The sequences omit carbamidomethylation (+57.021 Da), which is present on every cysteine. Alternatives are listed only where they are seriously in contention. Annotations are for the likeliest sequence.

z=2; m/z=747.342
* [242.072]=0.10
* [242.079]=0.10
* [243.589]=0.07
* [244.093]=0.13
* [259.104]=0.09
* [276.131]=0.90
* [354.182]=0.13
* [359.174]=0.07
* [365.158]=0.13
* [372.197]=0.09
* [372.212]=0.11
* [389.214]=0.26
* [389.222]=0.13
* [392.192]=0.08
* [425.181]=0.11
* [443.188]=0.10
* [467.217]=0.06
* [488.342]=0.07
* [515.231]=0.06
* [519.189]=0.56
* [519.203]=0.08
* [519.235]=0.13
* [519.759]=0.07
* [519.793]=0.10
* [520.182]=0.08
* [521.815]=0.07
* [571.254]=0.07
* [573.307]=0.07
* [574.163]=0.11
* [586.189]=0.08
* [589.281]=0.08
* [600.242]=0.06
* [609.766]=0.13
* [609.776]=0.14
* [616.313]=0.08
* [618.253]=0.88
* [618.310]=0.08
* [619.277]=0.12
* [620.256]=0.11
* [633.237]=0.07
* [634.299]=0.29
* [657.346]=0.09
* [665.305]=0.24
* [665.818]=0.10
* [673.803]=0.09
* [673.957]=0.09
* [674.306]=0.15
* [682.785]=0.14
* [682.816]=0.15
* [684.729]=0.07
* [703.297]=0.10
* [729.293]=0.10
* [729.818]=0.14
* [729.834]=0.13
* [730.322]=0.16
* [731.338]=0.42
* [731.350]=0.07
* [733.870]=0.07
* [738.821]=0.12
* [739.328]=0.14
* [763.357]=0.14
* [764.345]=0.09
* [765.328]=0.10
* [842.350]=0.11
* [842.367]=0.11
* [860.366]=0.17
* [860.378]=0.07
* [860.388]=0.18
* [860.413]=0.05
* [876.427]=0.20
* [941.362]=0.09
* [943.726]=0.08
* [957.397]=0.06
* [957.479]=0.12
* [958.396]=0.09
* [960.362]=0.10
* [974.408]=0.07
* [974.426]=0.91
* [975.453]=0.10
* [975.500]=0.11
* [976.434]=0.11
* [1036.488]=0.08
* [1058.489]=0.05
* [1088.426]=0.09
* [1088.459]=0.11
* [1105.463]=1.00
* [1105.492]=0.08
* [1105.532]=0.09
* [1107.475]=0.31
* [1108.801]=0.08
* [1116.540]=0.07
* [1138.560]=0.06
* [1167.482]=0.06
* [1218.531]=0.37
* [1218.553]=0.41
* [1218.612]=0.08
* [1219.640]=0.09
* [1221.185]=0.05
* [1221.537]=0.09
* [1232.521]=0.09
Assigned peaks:
mz,ion
519.189,y3
618.253,y4
731.338,y5
860.378,y6
974.426,y7
1105.463,y8
1218.553,y9
609.776,y9++
673.803,y10++
276.131,b2
389.222,b3
634.299,b5
763.357,b6
876.427,b7
975.500,b8
1218.531,b9
600.242,y4-H2O
842.367,y6-H2O
957.397,y7-NH3
1088.426,y8-NH3
665.305,y10-NH3++
259.104,b2-NH3
372.197,b3-NH3
957.479,b8-H2O
738.821,p-NH3++
244.093,internal NE
359.174,internal IMN
674.306,y10++ isotope
739.328,p-NH3++ isotope
Best hit: FQIMNEIVY(ph)EK, probability 0.99
PTMs: phosphorylation on Y9 | Chemical formula: C65H101N14O22PS | Calculated monoisotopic mass: 1492.6673 Da | Matched intensity: 53% | Bonds covered: 9 of 10 | Species: Homo sapiens | Order taken from the database: E10-K11

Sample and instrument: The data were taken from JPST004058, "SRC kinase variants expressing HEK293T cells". The sample was prepared from Homo sapiens. Proteins were subjected to digestion with trypsin.